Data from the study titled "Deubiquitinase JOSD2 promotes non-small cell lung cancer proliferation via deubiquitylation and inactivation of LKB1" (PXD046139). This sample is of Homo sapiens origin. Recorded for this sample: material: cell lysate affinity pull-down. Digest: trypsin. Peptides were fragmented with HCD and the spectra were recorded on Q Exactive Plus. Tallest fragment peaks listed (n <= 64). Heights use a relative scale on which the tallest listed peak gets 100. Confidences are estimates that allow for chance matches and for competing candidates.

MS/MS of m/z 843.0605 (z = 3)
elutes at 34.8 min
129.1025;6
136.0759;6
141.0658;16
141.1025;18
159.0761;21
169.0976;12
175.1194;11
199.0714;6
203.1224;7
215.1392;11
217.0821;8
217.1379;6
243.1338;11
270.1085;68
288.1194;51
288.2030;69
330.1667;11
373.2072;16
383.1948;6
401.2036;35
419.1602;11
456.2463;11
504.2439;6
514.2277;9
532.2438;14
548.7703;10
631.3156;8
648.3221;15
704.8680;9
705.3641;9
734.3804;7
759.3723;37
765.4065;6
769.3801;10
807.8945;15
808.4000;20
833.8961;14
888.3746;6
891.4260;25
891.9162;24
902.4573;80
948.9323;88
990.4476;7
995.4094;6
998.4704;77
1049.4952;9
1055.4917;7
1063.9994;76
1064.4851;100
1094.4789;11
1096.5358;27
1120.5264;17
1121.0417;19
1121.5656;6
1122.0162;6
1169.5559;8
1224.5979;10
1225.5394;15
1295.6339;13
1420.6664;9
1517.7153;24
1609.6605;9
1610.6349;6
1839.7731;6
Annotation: [(175.1194, "y1 +R"), (288.2030, "y2 +I"), (734.3804, "y6"), (902.4573, "y8 +PA"), (1096.5358, "y9 +H[Carbamidomethyl]"), (548.7703, "y9²⁺"), (1224.5979, "y10 +Q"), (1295.6339, "y11 +A"), (648.3221, "y11²⁺"), (704.8680, "y12²⁺ +L"), (769.3801, "y13²⁺ +E"), (833.8961, "y14²⁺ +E"), (891.4260, "y15²⁺ +D"), (948.9323, "y16²⁺ +D"), (1063.9994, "y18²⁺ +MV"), (1120.5264, "y19²⁺ +I"), (159.0761, "b2 +AS"), (288.1194, "b3 +E"), (401.2036, "b4 +I"), (532.2438, "b5 +M"), (631.3156, "b6 +V"), (998.4704, "b18²⁺"), (1055.4917, "y18-NH3²⁺"), (141.0658, "b2-H2O"), (270.1085, "b3-H2O"), (383.1948, "b4-H2O"), (514.2277, "b5-H2O"), (373.2072, "a4"), (141.1025, "int PA-CO"), (169.0976, "int PA"), (199.0714, "int SE-H2O"), (215.1392, "int EI-CO"), (217.0821, "int SE"), (243.1338, "int EI"), (330.1667, "int SEI"), (705.3641, "y12²⁺+i")]
Potential peptides:
  ASEIMVDDEELAQH[Carbamidomethyl]PATTEDIR - strong
Modifications: carbamidomethylation on H14
Elemental formula: C104H167N29O42S
Calculated mass: 2526.1544 Da
Precursor mass error: +2.1 ppm
Explained intensity: 69%
Organism: Homo sapiens
Precursor neutral mass: 2526.160 Da
Residues the ladder does not order: A1-S2, P15-A16, E19-D20